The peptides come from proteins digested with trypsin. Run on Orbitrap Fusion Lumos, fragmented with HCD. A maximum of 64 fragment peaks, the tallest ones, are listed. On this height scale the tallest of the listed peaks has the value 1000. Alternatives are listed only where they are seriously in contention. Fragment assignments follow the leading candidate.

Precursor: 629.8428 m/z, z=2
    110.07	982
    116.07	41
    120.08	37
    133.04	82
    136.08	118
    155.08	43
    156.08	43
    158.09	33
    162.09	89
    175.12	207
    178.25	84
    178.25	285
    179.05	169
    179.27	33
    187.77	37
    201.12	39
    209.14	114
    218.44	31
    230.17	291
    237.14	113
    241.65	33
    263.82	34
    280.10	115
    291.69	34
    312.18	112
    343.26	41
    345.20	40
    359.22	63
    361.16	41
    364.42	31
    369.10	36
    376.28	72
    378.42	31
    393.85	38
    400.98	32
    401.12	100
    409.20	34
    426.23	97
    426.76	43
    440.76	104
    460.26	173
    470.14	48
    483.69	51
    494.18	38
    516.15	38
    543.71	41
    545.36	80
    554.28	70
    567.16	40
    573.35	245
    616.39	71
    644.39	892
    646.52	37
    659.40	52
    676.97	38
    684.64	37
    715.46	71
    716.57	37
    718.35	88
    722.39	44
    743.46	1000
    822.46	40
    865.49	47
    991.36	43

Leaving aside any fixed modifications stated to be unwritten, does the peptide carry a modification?
Yes, the peptide bears a TMT 6/10/11-plex tag on the N-terminus and carbamidomethylation on C9.

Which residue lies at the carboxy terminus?
C (cysteine).

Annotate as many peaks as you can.
110.07 Imm-H; 133.04 Imm-C(cam); 179.05 y1; 201.12 internal VT; 209.14 internal VH-28; 230.17 cleaved tag; 237.14 internal VH; 280.10 y2; 359.22 b1; 361.16 y3-18; 440.76 b6^2; 460.26 b2; 545.36 a3; 573.35 b3; 616.39 a4; 644.39 b4; 715.46 a5; 743.46 b5

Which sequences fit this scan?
{"[TMT6plex]-ETIAVHVTC[Carbamidomethyl]": "confident"}